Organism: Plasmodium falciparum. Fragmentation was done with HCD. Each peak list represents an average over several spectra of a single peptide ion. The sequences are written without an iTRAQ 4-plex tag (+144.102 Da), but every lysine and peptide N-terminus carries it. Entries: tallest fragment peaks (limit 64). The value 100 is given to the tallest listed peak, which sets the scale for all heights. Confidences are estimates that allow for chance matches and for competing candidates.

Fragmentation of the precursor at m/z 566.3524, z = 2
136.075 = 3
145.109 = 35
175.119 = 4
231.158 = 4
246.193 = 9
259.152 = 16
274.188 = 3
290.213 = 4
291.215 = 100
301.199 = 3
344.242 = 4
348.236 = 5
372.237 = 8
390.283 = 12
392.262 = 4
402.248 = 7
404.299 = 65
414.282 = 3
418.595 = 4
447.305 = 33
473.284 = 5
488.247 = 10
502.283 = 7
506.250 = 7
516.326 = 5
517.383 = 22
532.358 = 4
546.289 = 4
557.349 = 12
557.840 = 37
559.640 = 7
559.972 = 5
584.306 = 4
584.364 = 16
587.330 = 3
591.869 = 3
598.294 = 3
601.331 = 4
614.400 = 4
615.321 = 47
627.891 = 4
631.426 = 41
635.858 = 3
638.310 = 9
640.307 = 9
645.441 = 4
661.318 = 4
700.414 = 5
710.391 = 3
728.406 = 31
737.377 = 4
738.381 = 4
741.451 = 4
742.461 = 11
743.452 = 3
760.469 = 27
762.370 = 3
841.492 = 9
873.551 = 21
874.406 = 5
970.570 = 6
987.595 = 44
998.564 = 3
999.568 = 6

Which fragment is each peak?
145.109 intact tag, 231.158 a1, 259.152 b1, 274.188 y1-NH3, 291.215 y1, 344.242 a2, 372.237 b2, 404.299 y2, 473.284 a3, 517.383 y3, 557.349 precursor-H2O 2+, 557.840 precursor-NH3 2+, 587.330 a4, 598.294 b4-NH3, 614.400 y4-NH3, 615.321 b4, 631.426 y4, 700.414 a5, 710.391 b5-H2O, 728.406 b5, 742.461 y5-H2O, 743.452 y5-H2O iso1, 760.469 y5, 841.492 b6, 873.551 y6

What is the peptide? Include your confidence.
* NIENIIK (prob. 99%)

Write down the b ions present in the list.
b1, b2, b4, b5 and b6.